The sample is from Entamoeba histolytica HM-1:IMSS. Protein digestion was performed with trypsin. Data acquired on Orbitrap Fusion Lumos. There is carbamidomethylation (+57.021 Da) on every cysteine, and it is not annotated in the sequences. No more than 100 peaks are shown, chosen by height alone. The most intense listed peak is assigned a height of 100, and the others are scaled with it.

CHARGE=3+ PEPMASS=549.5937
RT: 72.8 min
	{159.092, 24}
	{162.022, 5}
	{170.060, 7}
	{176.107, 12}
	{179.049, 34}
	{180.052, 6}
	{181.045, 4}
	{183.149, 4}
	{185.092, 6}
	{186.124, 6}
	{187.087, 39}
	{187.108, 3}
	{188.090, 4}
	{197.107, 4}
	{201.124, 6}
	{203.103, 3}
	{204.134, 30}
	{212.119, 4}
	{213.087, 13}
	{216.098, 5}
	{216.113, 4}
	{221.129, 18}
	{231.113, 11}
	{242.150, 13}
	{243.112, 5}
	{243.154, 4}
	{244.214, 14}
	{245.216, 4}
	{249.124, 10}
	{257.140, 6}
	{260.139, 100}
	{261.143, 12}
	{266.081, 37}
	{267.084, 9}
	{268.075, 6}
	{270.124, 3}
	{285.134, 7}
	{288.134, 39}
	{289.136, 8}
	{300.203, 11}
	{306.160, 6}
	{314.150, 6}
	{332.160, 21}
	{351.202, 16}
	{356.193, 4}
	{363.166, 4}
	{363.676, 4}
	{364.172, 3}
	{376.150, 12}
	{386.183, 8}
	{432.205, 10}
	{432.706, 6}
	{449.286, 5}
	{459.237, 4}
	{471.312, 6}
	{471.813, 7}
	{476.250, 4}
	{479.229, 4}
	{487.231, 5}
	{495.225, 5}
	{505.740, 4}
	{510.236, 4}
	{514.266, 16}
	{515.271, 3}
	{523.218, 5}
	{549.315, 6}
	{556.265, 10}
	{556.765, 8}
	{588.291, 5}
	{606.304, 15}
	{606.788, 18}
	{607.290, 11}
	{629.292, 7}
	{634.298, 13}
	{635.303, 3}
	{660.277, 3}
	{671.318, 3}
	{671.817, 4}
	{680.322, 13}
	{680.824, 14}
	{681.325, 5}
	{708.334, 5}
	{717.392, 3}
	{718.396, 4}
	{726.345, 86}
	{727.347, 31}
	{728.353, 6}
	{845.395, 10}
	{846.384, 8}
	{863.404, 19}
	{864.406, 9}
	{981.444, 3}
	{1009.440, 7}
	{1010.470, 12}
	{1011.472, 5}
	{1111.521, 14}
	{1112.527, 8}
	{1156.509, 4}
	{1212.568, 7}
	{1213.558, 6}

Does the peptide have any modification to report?
Modifications to report: none.

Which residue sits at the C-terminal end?
Lysine (K)

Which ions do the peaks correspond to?
204.134	y2
351.202	y3
176.107	y3(2+)
514.266	y4
629.292	y5
726.345	y6
363.676	y6(2+)
863.404	y7
432.205	y7(2+)
1010.470	y8
505.740	y8(2+)
1111.521	y9
556.265	y9(2+)
1212.568	y10
606.788	y10(2+)
680.322	y11(2+)
288.134	b2
186.124	y2-H2O
187.108	y2-NH3
249.124	y4-NH3(2+)
708.334	y6-H2O
845.395	y7-H2O
846.384	y7-NH3
671.318	y11-H2O(2+)
270.124	b2-H2O
260.139	a2
185.092	internal PD-CO
203.103	internal TT
213.087	internal PD
257.140	internal FH-CO
285.134	internal FH
376.150	internal PDY
386.183	internal TFH
487.231	internal TTFH
523.218	internal PDYF
159.092	imm. W
261.143	a2 13C
289.136	b2 13C
432.706	y7(2+) 13C
515.271	y4 13C
556.765	y9(2+) 13C
607.290	y10(2+) 13C
671.817	y11-H2O(2+) 13C
680.824	y11(2+) 13C
681.325	y11(2+) 13C2
727.347	y6 13C
728.353	y6 13C2
864.406	y7 13C
1011.472	y8 13C
1112.527	y9 13C

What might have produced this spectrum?
TWFTTFHPDYFGK 0.99

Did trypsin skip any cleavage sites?
None.

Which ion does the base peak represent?
The peak at m/z 260.139 is the ion a2, which here means the first 2 residues (TW), charge 1+, minus CO.

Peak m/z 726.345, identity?
Assignment for m/z 726.345: y6, i.e. the last 6 residues (PDYFGK), charge 1+.